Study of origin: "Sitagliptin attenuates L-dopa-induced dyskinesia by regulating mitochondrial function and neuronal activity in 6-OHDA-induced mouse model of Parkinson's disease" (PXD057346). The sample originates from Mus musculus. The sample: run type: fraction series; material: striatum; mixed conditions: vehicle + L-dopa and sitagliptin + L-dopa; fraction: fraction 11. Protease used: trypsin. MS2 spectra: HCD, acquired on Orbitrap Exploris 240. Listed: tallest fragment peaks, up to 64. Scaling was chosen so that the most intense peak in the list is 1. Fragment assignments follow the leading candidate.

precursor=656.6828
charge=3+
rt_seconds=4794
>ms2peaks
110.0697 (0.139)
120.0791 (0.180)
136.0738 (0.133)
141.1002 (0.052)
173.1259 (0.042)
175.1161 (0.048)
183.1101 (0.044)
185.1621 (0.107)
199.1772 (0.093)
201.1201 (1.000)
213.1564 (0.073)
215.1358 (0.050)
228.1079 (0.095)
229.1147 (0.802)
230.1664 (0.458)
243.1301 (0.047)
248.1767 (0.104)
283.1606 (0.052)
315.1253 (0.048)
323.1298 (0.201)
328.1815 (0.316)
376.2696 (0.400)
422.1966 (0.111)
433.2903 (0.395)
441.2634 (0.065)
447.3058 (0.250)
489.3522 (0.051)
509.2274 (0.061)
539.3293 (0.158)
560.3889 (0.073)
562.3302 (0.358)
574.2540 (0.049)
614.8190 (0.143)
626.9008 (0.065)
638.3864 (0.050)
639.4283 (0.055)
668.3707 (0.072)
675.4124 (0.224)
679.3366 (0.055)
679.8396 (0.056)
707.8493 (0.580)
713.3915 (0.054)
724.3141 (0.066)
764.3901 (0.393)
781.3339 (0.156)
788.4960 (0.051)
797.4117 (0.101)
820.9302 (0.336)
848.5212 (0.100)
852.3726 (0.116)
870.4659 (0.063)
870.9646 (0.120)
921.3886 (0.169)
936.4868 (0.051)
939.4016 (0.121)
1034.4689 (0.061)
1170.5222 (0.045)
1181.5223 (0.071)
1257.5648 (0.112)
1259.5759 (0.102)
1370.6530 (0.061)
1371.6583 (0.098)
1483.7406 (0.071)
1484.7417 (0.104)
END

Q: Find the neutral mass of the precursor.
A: From (m/z − 1.00728) × 3 we get 1967.027 Da.

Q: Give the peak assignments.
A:
| m/z | ion |
|---|---|
| 120.0791 | imm F |
| 136.0738 | imm Y |
| 185.1621 | int. LV-CO |
| 201.1201 | a2+ |
| 213.1564 | int. LV |
| 229.1147 | b2+ |
| 230.1664 | cleaved tag |
| 315.1253 | int. GEQ |
| 328.1815 | b3+ |
| 376.2696 | y1+ |
| 441.2634 | b4+ |
| 539.3293 | y2+ |
| 614.8190 | y7++ |
| 668.3707 | y3+ |
| 679.3366 | y8++ |
| 679.8396 | y8++ isotope |
| 707.8493 | y9++ |
| 764.3901 | y10++ |
| 797.4117 | y4+ |
| 820.9302 | y11++ |
| 870.4659 | y12++ |
| 870.9646 | y12++ isotope |
| 936.4868 | y5-NH3+ |

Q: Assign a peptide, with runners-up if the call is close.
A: DLVLLGEQFREEYK(+229.16), almost certain

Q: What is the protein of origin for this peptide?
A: Guanylate cyclase soluble subunit beta-1 (Gucy1b1, O54865), residues 351 to 364.

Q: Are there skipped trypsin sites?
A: n = 1; after R10.

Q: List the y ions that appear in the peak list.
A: y1, y2, y3, y4, y7, y8, y9, y10, y11 and y12.

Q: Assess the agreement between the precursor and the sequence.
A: m/z calculated: 656.6928. Resulting error: -15.3 ppm.